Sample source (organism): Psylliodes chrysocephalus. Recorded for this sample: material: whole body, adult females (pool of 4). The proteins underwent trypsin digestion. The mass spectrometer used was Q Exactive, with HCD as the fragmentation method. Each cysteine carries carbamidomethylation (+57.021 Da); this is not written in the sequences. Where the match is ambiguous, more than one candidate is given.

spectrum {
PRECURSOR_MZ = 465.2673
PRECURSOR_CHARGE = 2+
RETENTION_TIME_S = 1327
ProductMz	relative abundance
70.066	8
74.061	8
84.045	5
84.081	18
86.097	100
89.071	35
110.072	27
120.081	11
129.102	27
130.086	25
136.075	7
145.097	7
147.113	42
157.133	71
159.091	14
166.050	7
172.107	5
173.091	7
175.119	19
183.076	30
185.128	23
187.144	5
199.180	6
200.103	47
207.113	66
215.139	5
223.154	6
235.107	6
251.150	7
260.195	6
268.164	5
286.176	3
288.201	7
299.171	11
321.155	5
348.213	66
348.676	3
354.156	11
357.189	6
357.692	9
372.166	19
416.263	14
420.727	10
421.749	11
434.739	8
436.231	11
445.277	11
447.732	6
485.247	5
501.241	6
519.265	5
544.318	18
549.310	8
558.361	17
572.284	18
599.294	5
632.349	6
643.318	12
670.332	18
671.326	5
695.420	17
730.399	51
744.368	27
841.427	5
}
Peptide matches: {"SFHINAIK": "highly likely, 90%"}
Formula: C43H68N12O11
Calculated monoisotopic mass: 928.5131 Da
Error: +7.5 ppm
Matched intensity: 59%
From protein: Lysosomal Pro-X carboxypeptidase (PSYICH_LOCUS4992, A0A9P0CNG3)
Position in protein: 464-471
Stretches of unproven order: none
Identified fragments:
ion	m/z
imm(L/I)	86.097
internal AI-CO	157.133
y_6^2	348.213
a_2	207.113
y_1	147.113
imm(H)	110.072
y_1-H2O	129.102
y_1-NH3	130.086
internal AI	185.128
b_3	372.166
b_6	670.332
imm(K-NH3)	84.081
y_6	695.420
y_5	558.361
y_7^2	421.749
internal INA	299.171
y_4	445.277
b_3-H2O	354.156
internal HINA	436.231
imm(F)	120.081
internal HI	251.150
y_2	260.195
internal HI-CO	223.154
b_2	235.107
b_5	599.294
b_4	485.247